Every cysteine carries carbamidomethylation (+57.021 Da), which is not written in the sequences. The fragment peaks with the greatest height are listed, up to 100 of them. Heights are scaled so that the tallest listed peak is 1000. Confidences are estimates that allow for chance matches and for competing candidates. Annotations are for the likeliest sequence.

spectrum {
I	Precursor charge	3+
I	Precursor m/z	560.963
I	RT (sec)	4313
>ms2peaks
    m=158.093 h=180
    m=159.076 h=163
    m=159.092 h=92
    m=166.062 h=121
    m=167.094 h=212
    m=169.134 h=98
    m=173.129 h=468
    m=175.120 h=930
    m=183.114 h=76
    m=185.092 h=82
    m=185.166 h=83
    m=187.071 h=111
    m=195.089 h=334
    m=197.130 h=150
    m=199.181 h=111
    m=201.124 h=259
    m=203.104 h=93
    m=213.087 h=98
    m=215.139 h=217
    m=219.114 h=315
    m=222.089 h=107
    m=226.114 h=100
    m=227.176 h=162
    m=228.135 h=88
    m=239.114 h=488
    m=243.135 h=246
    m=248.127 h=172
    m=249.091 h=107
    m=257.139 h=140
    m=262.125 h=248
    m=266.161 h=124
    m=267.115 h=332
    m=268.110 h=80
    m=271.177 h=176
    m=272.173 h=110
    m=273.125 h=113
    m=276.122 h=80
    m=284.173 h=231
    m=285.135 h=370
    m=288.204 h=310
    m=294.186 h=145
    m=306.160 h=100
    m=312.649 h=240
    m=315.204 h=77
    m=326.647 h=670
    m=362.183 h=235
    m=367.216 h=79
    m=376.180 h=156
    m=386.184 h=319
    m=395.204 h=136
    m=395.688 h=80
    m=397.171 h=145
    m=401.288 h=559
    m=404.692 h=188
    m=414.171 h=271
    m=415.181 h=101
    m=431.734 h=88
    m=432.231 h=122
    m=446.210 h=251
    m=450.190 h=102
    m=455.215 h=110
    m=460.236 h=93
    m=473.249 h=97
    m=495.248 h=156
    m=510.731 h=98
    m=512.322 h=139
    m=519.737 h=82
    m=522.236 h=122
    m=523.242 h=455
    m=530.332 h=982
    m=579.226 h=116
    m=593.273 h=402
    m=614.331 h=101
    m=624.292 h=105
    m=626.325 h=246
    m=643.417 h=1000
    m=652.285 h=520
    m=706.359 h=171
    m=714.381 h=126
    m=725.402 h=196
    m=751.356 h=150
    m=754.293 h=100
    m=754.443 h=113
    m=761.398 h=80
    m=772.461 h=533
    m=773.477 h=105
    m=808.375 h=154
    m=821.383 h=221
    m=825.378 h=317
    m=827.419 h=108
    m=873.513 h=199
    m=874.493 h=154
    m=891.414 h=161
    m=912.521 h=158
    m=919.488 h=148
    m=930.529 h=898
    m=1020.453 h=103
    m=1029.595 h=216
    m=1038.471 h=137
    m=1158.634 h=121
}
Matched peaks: {"175.120": "y1 +R", "288.204": "y2 +L", "401.288": "y3 +L", "530.332": "y4 +E", "643.417": "y5 +L", "772.461": "y6 +E", "873.513": "y7 +T", "930.529": "y8 +G", "1029.595": "y9 +V", "1158.634": "y10 +E", "239.114": "b2 +TH", "386.184": "b3 +F", "523.242": "b4 +H", "262.125": "b4^2", "652.285": "b5 +E", "326.647": "b5^2", "751.356": "b6 +V", "376.180": "b6^2", "808.375": "b7 +G", "404.692": "b7^2", "455.215": "b8^2 +T", "1038.471": "b9 +E", "519.737": "b9^2", "158.093": "y1-NH3", "271.177": "y2-NH3", "512.322": "y4-H2O", "754.443": "y6-H2O", "912.521": "y8-H2O", "395.688": "b7-H2O^2", "891.414": "b8-H2O", "446.210": "b8-H2O^2", "1020.453": "b9-H2O", "510.731": "b9-H2O^2", "495.248": "a4", "624.292": "a5", "159.076": "int GT", "199.181": "int LL-CO", "215.139": "int EL-CO", "227.176": "int LL", "243.135": "int EL", "257.139": "int HF-CO", "285.135": "int HF"}
Proposed peptides:
* THFHEVGTELELLR, probability 99%
PTMs: none | Formula: C75H117N21O23 | Share of listed intensity explained: 58% | Bonds covered: 12 of 13 | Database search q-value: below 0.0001 | Neutral mass: 1679.867 Da

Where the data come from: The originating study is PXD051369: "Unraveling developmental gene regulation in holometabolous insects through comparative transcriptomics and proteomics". Sample organism: Bombyx mori. Recorded for this sample: material: whole animal; time: pupa, day 3 post-pupation; stage: pupa. Proteins were subjected to digestion with trypsin. Fragmentation by HCD; spectra measured on Orbitrap Exploris 480.